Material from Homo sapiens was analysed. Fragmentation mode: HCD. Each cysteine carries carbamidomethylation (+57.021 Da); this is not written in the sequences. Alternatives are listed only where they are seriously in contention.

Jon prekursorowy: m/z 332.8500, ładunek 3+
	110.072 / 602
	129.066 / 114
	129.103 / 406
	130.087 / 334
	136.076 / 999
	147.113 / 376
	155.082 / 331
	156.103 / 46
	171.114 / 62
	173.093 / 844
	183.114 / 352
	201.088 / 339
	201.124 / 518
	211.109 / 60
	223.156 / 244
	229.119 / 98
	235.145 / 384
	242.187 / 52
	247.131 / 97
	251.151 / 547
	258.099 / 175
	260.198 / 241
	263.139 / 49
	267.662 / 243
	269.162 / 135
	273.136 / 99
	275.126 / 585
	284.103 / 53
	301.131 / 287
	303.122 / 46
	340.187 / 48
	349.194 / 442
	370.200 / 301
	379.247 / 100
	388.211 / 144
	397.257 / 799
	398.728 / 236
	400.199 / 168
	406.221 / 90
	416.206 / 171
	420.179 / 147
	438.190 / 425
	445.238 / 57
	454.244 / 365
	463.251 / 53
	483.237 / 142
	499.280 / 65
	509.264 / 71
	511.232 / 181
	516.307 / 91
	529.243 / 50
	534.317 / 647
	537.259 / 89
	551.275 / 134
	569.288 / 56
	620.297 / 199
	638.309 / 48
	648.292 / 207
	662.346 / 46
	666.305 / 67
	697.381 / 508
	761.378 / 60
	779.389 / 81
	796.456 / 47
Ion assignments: 110.072 [imm. H]; 129.103 [y_1-H2O]; 130.087 [y_1-NH3]; 136.076 [imm. Y]; 147.113 [y_1]; 173.093 [a_2]; 201.088 [b_2]; 201.124 [EV-CO internal]; 211.109 [EV-H2O internal]; 223.156 [HL-CO internal]; 229.119 [EV internal]; 235.145 [VY-CO internal]; 242.187 [y_2-H2O]; 247.131 [HH-CO internal]; 251.151 [HL internal]; 260.198 [y_2]; 263.139 [VY internal]; 267.662 [y_4++]; 273.136 [YH-CO internal]; 275.126 [HH internal]; 301.131 [YH internal]; 349.194 [y_5++]; 379.247 [y_3-H2O]; 388.211 [HHL internal]; 397.257 [y_3]; 398.728 [y_6++]; 400.199 [VYH internal]; 438.190 [YHH internal]; 454.244 [y_7-H2O++]; 463.251 [y_7++]; 516.307 [y_4-H2O]; 529.243 [EVYH internal]; 534.317 [y_4]; 537.259 [VYHH internal]; 551.275 [YHHL internal]; 697.381 [y_5]; 796.456 [y_6]
Proposed peptides:
1. AEVYHHLK, probability 99%
Monoisotopic mass: 995.5189 Da; Bonds covered: 7 of 7; Species: Homo sapiens